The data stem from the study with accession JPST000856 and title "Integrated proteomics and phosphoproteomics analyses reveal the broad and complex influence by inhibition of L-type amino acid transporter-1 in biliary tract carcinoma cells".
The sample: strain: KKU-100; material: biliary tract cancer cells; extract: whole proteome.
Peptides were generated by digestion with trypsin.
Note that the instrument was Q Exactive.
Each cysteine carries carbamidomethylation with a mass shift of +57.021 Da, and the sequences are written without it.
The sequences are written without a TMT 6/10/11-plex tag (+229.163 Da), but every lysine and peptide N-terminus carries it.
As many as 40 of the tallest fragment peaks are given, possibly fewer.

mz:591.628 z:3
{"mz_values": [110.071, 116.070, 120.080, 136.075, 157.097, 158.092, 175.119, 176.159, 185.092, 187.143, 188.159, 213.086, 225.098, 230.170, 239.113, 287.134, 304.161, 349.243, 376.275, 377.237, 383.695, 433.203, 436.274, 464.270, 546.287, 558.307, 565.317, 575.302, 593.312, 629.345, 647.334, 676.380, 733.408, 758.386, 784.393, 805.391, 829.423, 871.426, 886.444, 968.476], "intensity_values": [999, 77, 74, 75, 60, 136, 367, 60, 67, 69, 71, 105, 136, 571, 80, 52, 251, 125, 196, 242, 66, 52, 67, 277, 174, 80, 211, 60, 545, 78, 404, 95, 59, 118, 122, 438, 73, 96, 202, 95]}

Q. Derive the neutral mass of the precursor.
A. Evaluating 3 × (m/z − 1.00728) gives 1771.862 Da.

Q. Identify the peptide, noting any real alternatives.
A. FSEPDPSHTLEER (prob. 99%)

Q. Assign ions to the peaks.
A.
- imm. H, 110.07
- imm. F, 120.08
- int(PS-CO), 157.10
- y1-NH3, 158.09
- y1, 175.12
- int(PS), 185.09
- int(PD), 213.09
- int(SH), 225.10
- whole tag, 230.17
- int(HT), 239.11
- y2-NH3, 287.13
- y2, 304.16
- a1, 349.24
- b1, 377.24
- y6-H2O^2, 383.70
- y3, 433.20
- a2, 436.27
- b2, 464.27
- y4, 546.29
- a3, 565.32
- b3-H2O, 575.30
- b3, 593.31
- y5, 647.33
- y6, 784.39
- b5, 805.39
- y7, 871.43
- y8, 968.48